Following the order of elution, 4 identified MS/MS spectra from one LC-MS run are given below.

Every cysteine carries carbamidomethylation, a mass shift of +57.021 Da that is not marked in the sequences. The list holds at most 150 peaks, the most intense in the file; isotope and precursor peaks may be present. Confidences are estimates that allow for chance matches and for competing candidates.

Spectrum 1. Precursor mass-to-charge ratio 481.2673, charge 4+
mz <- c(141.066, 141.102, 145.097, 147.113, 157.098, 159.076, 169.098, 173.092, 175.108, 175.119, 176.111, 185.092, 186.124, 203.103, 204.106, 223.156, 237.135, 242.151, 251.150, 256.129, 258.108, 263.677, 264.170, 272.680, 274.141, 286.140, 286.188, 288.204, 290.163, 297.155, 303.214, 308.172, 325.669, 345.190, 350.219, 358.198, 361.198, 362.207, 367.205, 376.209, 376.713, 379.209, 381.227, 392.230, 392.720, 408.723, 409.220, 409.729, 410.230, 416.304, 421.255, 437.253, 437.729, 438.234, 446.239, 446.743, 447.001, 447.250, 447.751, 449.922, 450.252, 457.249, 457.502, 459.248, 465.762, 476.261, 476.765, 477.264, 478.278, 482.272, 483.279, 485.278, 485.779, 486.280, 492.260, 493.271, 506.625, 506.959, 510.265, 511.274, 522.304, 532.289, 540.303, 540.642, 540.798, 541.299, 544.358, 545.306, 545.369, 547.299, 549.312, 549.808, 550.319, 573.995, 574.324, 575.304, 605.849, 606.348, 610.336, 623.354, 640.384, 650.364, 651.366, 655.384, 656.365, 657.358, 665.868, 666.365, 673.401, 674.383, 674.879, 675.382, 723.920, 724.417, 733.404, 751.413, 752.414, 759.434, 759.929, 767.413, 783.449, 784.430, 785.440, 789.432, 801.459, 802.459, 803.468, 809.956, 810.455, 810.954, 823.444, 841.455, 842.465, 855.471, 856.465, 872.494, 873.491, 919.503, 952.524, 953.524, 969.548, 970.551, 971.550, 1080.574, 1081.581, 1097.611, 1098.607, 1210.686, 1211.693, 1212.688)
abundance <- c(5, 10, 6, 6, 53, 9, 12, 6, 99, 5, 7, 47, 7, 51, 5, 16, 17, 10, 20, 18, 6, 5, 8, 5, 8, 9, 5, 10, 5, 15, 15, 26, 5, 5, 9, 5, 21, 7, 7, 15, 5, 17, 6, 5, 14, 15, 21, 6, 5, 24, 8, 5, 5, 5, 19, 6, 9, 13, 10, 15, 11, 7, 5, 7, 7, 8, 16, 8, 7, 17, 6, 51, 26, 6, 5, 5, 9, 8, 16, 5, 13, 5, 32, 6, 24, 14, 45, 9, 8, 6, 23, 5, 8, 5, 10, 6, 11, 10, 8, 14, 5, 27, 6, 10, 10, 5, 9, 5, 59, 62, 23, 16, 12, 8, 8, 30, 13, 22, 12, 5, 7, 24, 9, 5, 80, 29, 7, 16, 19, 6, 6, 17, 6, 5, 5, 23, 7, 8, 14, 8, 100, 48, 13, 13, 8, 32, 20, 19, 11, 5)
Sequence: TTTTAVHIQPAQEQIRK (confident)
Modified residues: none; Elemental formula: C82H140N26O27; Bonds covered: 15 of 16
Peak labels: 141.102 int. PA-CO | 145.097 int. TA-CO | 147.113 y1 | 169.098 int. PA | 173.092 int. TA | 175.108 a2 | 176.111 a2 M+1 | 185.092 b2-H2O | 203.103 b2 | 204.106 b2 M+1 | 223.156 int. HI-CO | 237.135 int. VH | 242.151 int. IQ | 251.150 int. HI | 256.129 int. TTA-H2O | 258.108 int. QE | 264.170 y4-NH3++ | 272.680 y4++ | 274.141 int. TTA | 286.140 b3-H2O | 286.188 y2-NH3 | 297.155 int. QPA | 303.214 y2 | 308.172 int. AVH | 350.219 int. VHI | 379.209 int. HIQ | 392.230 y6-H2O++ | 392.720 y6-NH3++ | 409.220 int. TAVH | 416.304 y3 | 421.255 int. AVHI | 449.922 y11+++ | 476.261 int. HIQP | 476.765 precursor-H2O++++ | 478.278 int. VHIQ | 485.278 y8++ | 485.779 y8++ M+1 | 486.280 y8++ M+2 | 506.625 y13+++ | 506.959 y13+++ M+1 | 540.303 y14+++ | 540.642 y14+++ M+1 | 540.798 y9-NH3++ | 541.299 y9-NH3++ M+1 | 544.358 y4 | 549.312 y9++ | 573.995 y15+++ | 575.304 b6 | 605.849 y10++ | 606.348 y10++ M+1 | 655.384 y5-H2O | 656.365 y5-NH3 | 665.868 y11-NH3++ | 666.365 y11-NH3++ M+1 | 673.401 y5 | 674.383 y11++ | 674.879 y11++ M+1 | 675.382 y11++ M+2 | 723.920 y12++ | 724.417 y12++ M+1 | 759.434 y13++ | 759.929 y13++ M+1 | 783.449 y6-H2O | 784.430 y6-NH3 | 801.459 y6 | 802.459 y6 M+1 | 803.468 y6 M+2 | 809.956 y14++ | 810.455 y14++ M+1 | 810.954 y14++ M+2 | 855.471 y7-NH3 | 872.494 y7 | 873.491 y7 M+1 | 952.524 y8-NH3 | 953.524 y8-NH3 M+1 | 969.548 y8 | 970.551 y8 M+1 | 971.550 y8 M+2 | 1080.574 y9-NH3 | 1081.581 y9-NH3 M+1 | 1097.611 y9 | 1098.607 y9 M+1 | 1210.686 y10 | 1211.693 y10 M+1 | 1212.688 y10 M+2

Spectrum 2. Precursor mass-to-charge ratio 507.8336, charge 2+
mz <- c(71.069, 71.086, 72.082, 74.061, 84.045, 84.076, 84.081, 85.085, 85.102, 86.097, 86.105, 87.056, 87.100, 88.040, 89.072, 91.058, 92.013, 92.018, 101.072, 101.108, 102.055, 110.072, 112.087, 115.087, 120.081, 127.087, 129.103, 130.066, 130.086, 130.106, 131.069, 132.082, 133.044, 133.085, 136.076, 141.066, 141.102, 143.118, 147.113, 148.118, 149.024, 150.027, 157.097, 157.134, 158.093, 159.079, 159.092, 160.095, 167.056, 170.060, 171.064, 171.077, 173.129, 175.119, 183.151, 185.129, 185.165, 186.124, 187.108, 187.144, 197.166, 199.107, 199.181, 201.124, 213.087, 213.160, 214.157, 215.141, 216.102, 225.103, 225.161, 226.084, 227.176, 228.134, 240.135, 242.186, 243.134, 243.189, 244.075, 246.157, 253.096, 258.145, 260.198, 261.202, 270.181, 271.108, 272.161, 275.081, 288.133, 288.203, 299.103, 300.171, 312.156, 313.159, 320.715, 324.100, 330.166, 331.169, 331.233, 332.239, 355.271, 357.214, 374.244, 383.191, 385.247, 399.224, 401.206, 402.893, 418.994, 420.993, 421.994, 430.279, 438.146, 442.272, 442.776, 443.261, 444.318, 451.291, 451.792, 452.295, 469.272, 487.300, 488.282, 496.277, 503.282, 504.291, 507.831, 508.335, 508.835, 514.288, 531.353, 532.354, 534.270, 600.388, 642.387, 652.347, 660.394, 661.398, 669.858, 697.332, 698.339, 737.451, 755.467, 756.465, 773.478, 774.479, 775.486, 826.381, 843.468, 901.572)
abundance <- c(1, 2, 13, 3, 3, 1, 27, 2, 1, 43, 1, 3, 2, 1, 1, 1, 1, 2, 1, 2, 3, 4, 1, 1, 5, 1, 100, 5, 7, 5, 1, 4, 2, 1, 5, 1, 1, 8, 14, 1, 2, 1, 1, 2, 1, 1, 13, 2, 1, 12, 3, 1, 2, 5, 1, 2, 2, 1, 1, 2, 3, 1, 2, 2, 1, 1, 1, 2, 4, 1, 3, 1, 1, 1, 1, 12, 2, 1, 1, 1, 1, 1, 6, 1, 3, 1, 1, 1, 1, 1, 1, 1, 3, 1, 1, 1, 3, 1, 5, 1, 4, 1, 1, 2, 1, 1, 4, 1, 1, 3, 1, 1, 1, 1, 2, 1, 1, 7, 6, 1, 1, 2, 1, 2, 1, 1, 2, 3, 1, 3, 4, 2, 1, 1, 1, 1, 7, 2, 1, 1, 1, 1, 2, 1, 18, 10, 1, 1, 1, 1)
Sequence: LKIESIALK (confident)
Modified residues: none; Elemental formula: C47H87N11O13; Bonds covered: 8 of 8
Peak labels: 84.045 immonium E-H2O | 84.081 immonium K-NH3 | 85.085 immonium K-NH3 M+1 | 86.097 immonium L/I | 87.100 immonium L/I M+1 | 101.108 immonium K | 102.055 immonium E | 129.103 y1-H2O | 130.086 y1-NH3 | 130.106 y1-H2O M+1 | 147.113 y1 | 148.118 y1 M+1 | 225.161 b2-NH3 | 242.186 b2 | 243.189 b2 M+1 | 260.198 y2 | 261.202 y2 M+1 | 272.161 int. SIA | 312.156 int. IES-H2O | 313.159 int. IES-H2O M+1 | 330.166 int. IES | 331.169 int. IES M+1 | 331.233 y3 | 332.239 y3 M+1 | 355.271 b3 | 385.247 int. SIAL | 401.206 int. ESIA | 442.776 y8-NH3++ | 444.318 y4 | 451.291 y8++ | 451.792 y8++ M+1 | 452.295 y8++ M+2 | 507.831 precursor++ | 508.335 precursor++ M+1 | 508.835 precursor++ M+2 | 531.353 y5 | 532.354 y5 M+1 | 642.387 y6-H2O | 660.394 y6 | 661.398 y6 M+1 | 737.451 b7-H2O | 755.467 b7 | 756.465 b7 M+1 | 773.478 y7 | 774.479 y7 M+1 | 775.486 y7 M+2 | 901.572 y8

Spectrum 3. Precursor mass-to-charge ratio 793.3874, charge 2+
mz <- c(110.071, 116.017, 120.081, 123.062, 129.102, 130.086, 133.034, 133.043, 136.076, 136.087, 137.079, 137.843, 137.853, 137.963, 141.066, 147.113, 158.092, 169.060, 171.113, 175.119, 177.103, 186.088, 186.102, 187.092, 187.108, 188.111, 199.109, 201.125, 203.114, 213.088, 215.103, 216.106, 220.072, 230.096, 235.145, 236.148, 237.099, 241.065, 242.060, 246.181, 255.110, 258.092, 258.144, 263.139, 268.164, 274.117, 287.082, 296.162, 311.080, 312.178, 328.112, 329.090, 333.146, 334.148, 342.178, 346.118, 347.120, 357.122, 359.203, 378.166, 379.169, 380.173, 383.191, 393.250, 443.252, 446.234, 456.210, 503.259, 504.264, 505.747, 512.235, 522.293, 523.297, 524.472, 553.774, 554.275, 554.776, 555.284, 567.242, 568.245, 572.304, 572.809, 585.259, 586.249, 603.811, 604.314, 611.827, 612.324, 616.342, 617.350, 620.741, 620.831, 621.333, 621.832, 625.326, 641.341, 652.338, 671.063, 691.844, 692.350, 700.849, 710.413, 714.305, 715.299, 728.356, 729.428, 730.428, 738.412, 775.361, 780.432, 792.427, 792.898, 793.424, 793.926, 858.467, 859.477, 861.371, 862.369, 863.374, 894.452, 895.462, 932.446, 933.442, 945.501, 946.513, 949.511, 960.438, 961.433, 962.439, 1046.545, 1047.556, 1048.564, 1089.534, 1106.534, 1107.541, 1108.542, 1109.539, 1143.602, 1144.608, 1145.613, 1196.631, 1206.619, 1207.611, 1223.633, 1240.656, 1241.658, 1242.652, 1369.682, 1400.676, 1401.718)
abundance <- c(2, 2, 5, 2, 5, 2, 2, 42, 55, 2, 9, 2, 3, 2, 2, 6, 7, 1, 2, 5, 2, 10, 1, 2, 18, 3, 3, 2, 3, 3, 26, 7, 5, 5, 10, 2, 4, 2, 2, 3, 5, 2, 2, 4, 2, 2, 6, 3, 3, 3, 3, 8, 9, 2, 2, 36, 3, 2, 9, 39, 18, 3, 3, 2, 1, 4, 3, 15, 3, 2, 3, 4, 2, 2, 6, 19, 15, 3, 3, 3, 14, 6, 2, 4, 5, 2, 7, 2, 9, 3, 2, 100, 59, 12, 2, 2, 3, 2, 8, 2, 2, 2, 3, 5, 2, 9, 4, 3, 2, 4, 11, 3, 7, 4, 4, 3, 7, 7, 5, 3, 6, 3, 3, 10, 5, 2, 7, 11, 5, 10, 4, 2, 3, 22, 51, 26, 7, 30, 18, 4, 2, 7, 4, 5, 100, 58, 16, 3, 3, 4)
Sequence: NACPPTSELLGSPSR (confident)
Modified residues: only the fixed ones; Elemental formula: C65H108N20O24S; Bonds covered: 12 of 14
Peak labels: 133.043 immonium C(cam) | 158.092 a2 | 169.060 b2-NH3 | 171.113 int. LG | 175.119 y1 | 186.088 b2 | 187.092 b2 M+1 | 199.109 int. PT | 230.096 int. CP-CO | 258.092 int. CP | 258.144 int. LGS | 296.162 int. PPT | 328.112 b3-H2O | 329.090 b3-NH3 | 342.178 y3-NH3 | 346.118 b3 | 347.120 b3 M+1 | 359.203 y3 | 383.191 int. PPTS | 443.252 int. SELL | 446.234 y4 | 503.259 y5 | 504.264 y5 M+1 | 512.235 int. PPTSE | 572.304 y11++ | 572.809 y11++ M+1 | 611.827 y12-H2O++ | 612.324 y12-H2O++ M+1 | 616.342 y6 | 617.350 y6 M+1 | 620.831 y12++ | 621.333 y12++ M+1 | 621.832 y12++ M+2 | 691.844 y13-H2O++ | 692.350 y13-H2O++ M+1 | 700.849 y13++ | 729.428 y7 | 730.428 y7 M+1 | 858.467 y8 | 859.477 y8 M+1 | 945.501 y9 | 946.513 y9 M+1 | 1046.545 y10 | 1047.556 y10 M+1 | 1048.564 y10 M+2 | 1143.602 y11 | 1144.608 y11 M+1 | 1145.613 y11 M+2 | 1223.633 y12-NH3 | 1240.656 y12 | 1241.658 y12 M+1 | 1242.652 y12 M+2 | 1400.676 y13
Another precursor seems to contribute: DVYVPDDKEEFVK/2 at m/z 791.89, with 147.113 y1 | 215.103 b2 | 246.181 y2 | 378.166 b3 | 393.250 y3 | 522.293 y4 | 894.452 y7 | 1106.534 y9

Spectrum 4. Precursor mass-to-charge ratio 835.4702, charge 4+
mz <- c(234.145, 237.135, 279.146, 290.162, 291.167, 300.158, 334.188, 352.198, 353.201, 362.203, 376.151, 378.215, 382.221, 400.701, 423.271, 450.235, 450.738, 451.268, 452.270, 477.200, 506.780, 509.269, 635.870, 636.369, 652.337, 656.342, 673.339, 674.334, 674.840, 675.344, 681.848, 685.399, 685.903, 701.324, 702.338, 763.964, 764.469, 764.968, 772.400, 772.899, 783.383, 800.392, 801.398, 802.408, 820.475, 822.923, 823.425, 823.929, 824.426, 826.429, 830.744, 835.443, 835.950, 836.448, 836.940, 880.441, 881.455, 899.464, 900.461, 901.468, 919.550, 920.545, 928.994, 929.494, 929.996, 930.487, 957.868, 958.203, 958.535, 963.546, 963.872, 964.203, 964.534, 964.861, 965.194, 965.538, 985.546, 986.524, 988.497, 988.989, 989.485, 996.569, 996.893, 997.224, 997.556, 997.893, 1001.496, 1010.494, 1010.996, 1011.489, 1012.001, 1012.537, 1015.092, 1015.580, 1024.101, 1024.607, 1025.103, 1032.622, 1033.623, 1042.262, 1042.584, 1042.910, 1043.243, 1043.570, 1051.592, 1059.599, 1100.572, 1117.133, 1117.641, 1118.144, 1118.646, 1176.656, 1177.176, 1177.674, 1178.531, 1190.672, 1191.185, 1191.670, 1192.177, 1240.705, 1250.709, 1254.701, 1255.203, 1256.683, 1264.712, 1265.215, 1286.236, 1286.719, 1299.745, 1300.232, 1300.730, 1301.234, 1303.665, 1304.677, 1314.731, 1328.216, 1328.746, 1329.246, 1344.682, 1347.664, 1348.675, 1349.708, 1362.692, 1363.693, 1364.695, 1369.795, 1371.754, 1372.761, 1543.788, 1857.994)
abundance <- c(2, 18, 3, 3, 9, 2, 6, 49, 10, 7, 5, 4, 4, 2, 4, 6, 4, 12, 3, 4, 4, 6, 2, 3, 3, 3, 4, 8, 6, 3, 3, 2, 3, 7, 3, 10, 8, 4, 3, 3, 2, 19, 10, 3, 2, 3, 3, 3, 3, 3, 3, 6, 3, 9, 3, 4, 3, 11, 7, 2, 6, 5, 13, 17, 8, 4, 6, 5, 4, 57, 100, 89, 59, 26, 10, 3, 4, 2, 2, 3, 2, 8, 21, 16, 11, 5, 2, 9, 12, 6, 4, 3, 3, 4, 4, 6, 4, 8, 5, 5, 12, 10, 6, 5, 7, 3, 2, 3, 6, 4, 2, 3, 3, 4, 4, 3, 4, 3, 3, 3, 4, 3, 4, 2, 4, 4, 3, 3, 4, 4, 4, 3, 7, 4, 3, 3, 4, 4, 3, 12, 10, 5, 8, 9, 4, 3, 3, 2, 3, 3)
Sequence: TIHVPAGRPVELVIPIAGRPPPAASWFFAGSK (probable)
Modified residues: none; Elemental formula: C158H244N42O38; Bonds covered: 12 of 31
Peak labels: 234.145 y2 | 291.167 y3 | 334.188 b3-H2O | 352.198 b3 | 353.201 b3 M+1 | 362.203 y4 | 382.221 int. PAGR | 423.271 a4 | 451.268 b4 | 452.270 b4 M+1 | 509.269 y5 | 635.870 b12++ | 636.369 b12++ M+1 | 656.342 y6 | 673.339 y13-NH3++ | 681.848 y13++ | 685.399 b13++ | 685.903 b13++ M+1 | 928.994 y18++ | 929.494 y18++ M+1 | 929.996 y18++ M+2 | 963.546 y28+++ | 985.546 y19++ | 996.569 y29+++ | 1042.262 y30+++ | 1240.705 b25-NH3++ | 1344.682 y13-H2O | 1362.692 y13 | 1363.693 y13 M+1 | 1364.695 y13 M+2 | 1369.795 b13

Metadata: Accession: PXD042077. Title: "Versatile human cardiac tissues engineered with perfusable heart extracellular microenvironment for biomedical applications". Sample: Sus scrofa domesticus. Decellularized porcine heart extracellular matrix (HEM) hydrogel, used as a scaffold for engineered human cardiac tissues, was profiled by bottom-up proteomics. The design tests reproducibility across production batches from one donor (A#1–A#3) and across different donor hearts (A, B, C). Sample details: material: decellularized heart extracellular matrix hydrogel. Proteolysis was carried out with trypsin. Acquired on Q Exactive HF with HCD.